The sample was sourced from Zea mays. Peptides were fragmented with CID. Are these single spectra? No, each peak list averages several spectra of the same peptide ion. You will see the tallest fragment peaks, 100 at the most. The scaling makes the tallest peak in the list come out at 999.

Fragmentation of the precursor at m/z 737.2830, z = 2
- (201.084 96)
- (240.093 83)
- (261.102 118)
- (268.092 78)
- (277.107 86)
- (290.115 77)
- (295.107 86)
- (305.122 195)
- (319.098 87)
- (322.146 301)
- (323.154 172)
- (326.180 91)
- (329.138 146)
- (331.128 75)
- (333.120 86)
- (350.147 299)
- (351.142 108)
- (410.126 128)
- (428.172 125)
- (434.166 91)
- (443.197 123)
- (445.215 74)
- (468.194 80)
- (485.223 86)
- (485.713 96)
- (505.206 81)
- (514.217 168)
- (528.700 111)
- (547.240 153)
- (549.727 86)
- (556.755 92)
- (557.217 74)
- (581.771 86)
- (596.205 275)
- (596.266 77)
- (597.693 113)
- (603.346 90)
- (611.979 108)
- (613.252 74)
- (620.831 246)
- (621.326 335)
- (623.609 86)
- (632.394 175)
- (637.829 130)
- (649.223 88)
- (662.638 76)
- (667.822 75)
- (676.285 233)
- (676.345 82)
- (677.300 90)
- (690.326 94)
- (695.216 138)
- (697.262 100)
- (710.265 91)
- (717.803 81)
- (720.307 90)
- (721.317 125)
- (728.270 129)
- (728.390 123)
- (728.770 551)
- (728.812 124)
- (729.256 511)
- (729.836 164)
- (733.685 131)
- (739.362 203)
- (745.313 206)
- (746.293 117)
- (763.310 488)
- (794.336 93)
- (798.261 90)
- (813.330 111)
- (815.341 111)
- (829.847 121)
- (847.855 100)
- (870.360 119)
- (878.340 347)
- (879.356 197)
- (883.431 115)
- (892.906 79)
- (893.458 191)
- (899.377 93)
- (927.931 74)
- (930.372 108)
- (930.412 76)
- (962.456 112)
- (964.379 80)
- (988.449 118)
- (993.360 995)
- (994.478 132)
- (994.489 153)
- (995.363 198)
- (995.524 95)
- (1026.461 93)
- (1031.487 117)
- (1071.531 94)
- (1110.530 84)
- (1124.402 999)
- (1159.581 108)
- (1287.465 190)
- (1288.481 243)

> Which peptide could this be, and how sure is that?
WYMDDSEEDQR
Assignment confidence: 99%

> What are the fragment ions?
547.240 [y_4] | 676.285 [y_5] | 763.310 [y_6] | 878.340 [y_7] | 993.360 [y_8] | 1124.402 [y_9] | 1287.465 [y_10] | 350.147 [b_2] | 596.205 [b_4] | 798.261 [b_6] | 745.313 [y_6-H2O] | 746.293 [y_6-NH3] | 322.146 [a_2] | 728.270 [parent-H2O(2+)] | 728.770 [parent-NH3(2+)] | 410.126 [int YMD] | 879.356 [y_7 isotope] | 1288.481 [y_10 isotope]

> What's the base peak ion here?
The ion at m/z 1124.402 is y_9, corresponding to the last 9 residues (MDDSEEDQR), charge 1+.

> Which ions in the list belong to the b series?
b2, b4 and b6.